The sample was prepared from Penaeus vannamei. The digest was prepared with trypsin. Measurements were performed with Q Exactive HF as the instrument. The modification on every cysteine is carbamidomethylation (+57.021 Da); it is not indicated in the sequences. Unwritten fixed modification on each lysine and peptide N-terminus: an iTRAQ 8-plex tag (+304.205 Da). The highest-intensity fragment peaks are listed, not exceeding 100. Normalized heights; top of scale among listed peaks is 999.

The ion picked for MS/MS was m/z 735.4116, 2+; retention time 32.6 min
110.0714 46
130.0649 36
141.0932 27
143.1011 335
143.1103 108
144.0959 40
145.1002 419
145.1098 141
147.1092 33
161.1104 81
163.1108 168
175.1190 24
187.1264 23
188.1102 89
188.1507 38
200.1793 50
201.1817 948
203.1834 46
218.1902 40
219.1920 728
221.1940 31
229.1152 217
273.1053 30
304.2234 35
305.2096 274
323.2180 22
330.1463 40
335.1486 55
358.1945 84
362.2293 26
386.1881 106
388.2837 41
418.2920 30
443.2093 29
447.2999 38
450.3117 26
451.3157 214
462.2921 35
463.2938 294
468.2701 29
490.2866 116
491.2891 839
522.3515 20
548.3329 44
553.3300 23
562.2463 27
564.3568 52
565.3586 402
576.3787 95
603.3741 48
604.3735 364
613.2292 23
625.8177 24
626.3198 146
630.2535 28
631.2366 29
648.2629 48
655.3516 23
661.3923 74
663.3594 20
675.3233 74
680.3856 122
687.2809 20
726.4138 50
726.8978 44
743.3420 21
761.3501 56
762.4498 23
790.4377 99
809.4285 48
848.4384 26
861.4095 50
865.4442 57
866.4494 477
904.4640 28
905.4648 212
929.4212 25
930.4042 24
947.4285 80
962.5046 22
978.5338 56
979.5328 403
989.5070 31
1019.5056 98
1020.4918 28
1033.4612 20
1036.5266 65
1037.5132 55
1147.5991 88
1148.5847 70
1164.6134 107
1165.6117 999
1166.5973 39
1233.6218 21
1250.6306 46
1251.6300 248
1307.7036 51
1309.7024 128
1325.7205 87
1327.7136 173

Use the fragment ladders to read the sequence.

The precursor at m/z 735.4116, charge 2+, has a neutral mass of 1468.809 Da.

y series read C-terminus first; origin at water plus a proton (19.018):
y1 451.3157: +432.2979 = K(+304.21)
y2 565.3586: +114.0429 = N
y3 680.3856: +115.0270 = D
y4 809.4285: +129.0429 = E
y5 866.4494: +57.0209 = G
y6 979.5328: +113.0834 = L/I
Step from the last y ion to MH+: 490.28 = W with the terminal +304.21

Stepping through the b ions from the N-terminus, beginning from a proton (1.007):
b1 491.2891: +490.2818 = W with the terminal +304.21
b2 604.3735: +113.0844 = L/I
b3 661.3923: +57.0188 = G
b4 790.4377: +129.0454 = E
b5 905.4648: +115.0271 = D
b6 1019.5056: +114.0408 = N
What is left from the last b ion to MH+ less water: 432.30 = K(+304.21)

We match the spectrum to WIGEDNK, calculated mass 1468.814 Da. Telling L from I takes more than these masses.

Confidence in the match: secure, 99%
Matched peaks: 305.2096 cleaved tag, 451.3157 y1, 463.2938 a1, 491.2891 b1, 548.3329 y2-17, 565.3586 y2, 576.3787 a2, 604.3735 b2, 661.3923 b3, 663.3594 y3-17, 680.3856 y3, 726.8978 precursor-17(2+), 790.4377 b4, 809.4285 y4, 848.4384 y5-18, 866.4494 y5, 905.4648 b5, 962.5046 y6-17, 979.5328 y6, 1019.5056 b6